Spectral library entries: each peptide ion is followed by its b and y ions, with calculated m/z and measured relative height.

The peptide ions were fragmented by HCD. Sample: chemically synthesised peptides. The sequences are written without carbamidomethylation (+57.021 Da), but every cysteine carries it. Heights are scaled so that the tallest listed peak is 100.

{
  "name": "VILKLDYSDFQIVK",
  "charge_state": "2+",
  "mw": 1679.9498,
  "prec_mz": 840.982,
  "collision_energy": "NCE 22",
  "mz_array": [147.113, 213.160, 246.181, 326.244, 359.265, 454.339, 567.423, 634.392, 661.853, 678.364, 682.450, 718.395, 734.906, 749.419, 791.448, 836.451, 845.513, 932.545, 999.515, 1047.572, 1114.542, 1227.626, 1322.699, 1355.721, 1435.783, 1534.852],
  "intensity_array": [10, 42, 26, 26, 5, 20, 54, 31, 27, 68, 35, 28, 96, 6, 10, 29, 19, 7, 37, 18, 81, 100, 9, 21, 9, 7],
  "label": ["y1+", "b2+", "y2+", "b3+", "y3+", "b4+", "b5+", "y5+", "b11++", "y11++", "b6+", "b12++", "y12++", "y6+", "y13++", "y7+", "b7+", "b8+", "y8+", "b9+", "y9+", "y10+", "b11+", "y11+", "b12+", "b13+"]
}

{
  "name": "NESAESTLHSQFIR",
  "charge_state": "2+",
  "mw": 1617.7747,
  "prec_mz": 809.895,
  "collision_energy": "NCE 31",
  "mz_array": [175.119, 244.093, 288.203, 331.125, 402.162, 435.271, 450.756, 501.280, 531.205, 544.796, 563.330, 609.317, 618.237, 644.836, 650.362, 688.352, 719.284, 752.873, 787.421, 900.505, 969.427, 1001.553, 1056.459, 1088.585, 1184.518, 1217.627, 1288.664, 1331.586, 1375.696, 1444.670],
  "intensity_array": [22, 68, 9, 16, 6, 14, 3, 4, 11, 16, 15, 9, 3, 11, 65, 50, 2, 10, 100, 42, 6, 39, 4, 85, 3, 59, 38, 3, 54, 4],
  "label": ["y1+", "b2+", "y2+", "b3+", "b4+", "y3+", "y7++", "y8++", "b5+", "y9++", "y4+", "y10++", "b6+", "y11++", "y5+", "y12++", "b7+", "y13++", "y6+", "y7+", "b9+", "y8+", "b10+", "y9+", "b11+", "y10+", "y11+", "b12+", "y12+", "b13+"]
}

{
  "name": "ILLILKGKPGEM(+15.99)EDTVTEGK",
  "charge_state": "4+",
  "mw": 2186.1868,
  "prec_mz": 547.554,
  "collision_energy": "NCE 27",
  "mz_array": [147.113, 204.134, 217.616, 227.175, 267.150, 317.674, 333.177, 340.259, 434.225, 437.269, 453.344, 513.226, 518.625, 533.293, 552.308, 566.428, 578.957, 616.652, 634.341, 654.347, 692.042, 719.921, 747.343, 749.368, 777.434, 811.391, 827.958, 867.933, 877.492, 878.410, 924.475],
  "intensity_array": [3, 20, 7, 38, 5, 2, 7, 14, 70, 1, 8, 1, 6, 21, 10, 3, 5, 10, 15, 99, 100, 2, 8, 5, 16, 6, 22, 9, 3, 2, 2],
  "label": ["y1+", "y2+", "y4++", "b2+", "y5++", "y6++", "y3+", "b3+", "y4+", "b12+++", "b4+", "y9++", "b14+++", "y5+", "b15+++", "b5+", "y16+++", "y17+++", "y6+", "y18+++", "y19+++", "b13++", "y14++", "y7+", "b14++", "y15++", "b15++", "y16++", "b16++", "y8+", "y17++"]
}

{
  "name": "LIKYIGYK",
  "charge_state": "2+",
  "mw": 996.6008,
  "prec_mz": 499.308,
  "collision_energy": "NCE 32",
  "mz_array": [147.113, 227.175, 310.176, 355.270, 367.198, 386.224, 442.766, 480.282, 518.334, 631.418, 643.345, 688.439, 771.440, 851.503, 884.524],
  "intensity_array": [13, 11, 6, 1, 22, 22, 13, 23, 5, 1, 51, 2, 100, 1, 16],
  "label": ["y1+", "b2+", "y2+", "b3+", "y3+", "y6++", "y7++", "y4+", "b4+", "b5+", "y5+", "b6+", "y6+", "b7+", "y7+"]
}

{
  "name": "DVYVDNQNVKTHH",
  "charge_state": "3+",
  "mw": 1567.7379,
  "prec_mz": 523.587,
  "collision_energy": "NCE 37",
  "mz_array": [156.077, 215.103, 293.136, 368.198, 378.166, 394.183, 432.228, 489.249, 522.278, 546.763, 588.288, 596.297, 621.347, 677.829, 735.390, 834.363, 863.448, 977.491, 1047.474, 1092.518],
  "intensity_array": [100, 35, 12, 2, 15, 21, 3, 16, 26, 35, 2, 20, 10, 9, 17, 1, 5, 6, 1, 13],
  "label": ["y1+", "b2+", "y2+", "y6++", "b3+", "y3+", "y7++", "y8++", "y4+", "y9++", "b10++", "y10++", "y5+", "y11++", "y6+", "b7+", "y7+", "y8+", "b9+", "y9+"]
}

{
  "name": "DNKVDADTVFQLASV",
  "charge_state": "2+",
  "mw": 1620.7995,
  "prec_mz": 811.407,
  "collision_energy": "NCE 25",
  "mz_array": [118.086, 205.118, 230.077, 276.155, 358.172, 389.239, 457.241, 479.727, 517.298, 553.262, 572.267, 617.291, 643.305, 664.366, 673.833, 709.352, 752.868, 758.332, 763.435, 859.379, 958.448, 1105.516, 1233.575, 1346.659, 1417.696],
  "intensity_array": [7, 74, 3, 15, 13, 25, 28, 11, 23, 27, 17, 92, 22, 29, 100, 40, 21, 24, 4, 17, 79, 33, 56, 26, 20],
  "label": ["y1+", "y2+", "b2+", "y3+", "b3+", "y4+", "b4+", "b9++", "y5+", "b10++", "b5+", "b11++", "b6+", "y6+", "b12++", "b13++", "b14++", "b7+", "y7+", "b8+", "b9+", "b10+", "b11+", "b12+", "b13+"]
}